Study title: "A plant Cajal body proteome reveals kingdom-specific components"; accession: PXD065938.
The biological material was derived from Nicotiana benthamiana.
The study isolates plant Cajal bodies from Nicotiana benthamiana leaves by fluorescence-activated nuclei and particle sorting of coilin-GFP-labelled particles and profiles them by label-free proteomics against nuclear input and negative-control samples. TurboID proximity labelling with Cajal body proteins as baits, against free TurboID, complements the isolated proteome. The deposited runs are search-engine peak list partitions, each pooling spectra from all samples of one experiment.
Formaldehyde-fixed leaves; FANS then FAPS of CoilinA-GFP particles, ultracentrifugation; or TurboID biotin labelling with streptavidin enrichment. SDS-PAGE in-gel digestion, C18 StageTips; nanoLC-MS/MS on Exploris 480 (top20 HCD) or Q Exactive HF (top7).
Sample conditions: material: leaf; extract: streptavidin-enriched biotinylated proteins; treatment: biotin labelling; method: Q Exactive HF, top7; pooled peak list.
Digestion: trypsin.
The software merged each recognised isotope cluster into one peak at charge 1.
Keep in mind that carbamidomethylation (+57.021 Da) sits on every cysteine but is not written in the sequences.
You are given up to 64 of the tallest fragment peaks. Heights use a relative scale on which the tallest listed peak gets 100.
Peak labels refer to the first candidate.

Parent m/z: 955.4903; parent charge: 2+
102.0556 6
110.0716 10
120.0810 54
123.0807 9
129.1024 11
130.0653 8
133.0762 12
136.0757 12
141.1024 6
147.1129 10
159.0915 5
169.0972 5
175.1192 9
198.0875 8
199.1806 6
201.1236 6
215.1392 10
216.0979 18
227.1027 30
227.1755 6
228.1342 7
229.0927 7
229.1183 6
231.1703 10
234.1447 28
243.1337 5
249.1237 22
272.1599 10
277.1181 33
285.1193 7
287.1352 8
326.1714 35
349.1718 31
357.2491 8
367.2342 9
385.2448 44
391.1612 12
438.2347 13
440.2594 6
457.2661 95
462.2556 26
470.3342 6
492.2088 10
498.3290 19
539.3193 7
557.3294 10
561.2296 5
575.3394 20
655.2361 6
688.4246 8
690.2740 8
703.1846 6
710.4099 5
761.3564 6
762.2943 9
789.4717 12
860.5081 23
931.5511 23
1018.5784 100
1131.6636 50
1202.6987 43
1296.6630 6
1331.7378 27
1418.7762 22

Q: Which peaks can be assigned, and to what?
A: 147.1129 y1, 234.1447 y2, 349.1718 y3, 462.2556 y4, 575.3394 y5, 688.4246 y6, 789.4717 y7, 860.5081 y8, 931.5511 y9, 1018.5784 y10, 1131.6636 y11, 1202.6987 y12, 1331.7378 y13, 1418.7762 y14, 277.1181 b2, 391.1612 b3, 492.2088 b4, 129.1024 y1-H2O, 557.3294 y5-H2O, 457.2661 y9-H2O++, 561.2296 b5-H2O, 690.2740 b6-H2O, 762.2943 b7-NH3, 249.1237 a2, 198.0875 internal NT-H2O, 199.1806 internal LL-CO, 201.1236 internal LS, 215.1392 internal TL, 216.0979 internal NT, 227.1755 internal LL, 229.1183 internal ID, 272.1599 internal ALS, 102.0556 immonium E, 120.0810 immonium F

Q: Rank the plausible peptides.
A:
1) FENTSEALSAATLLIDSK, probability 0.99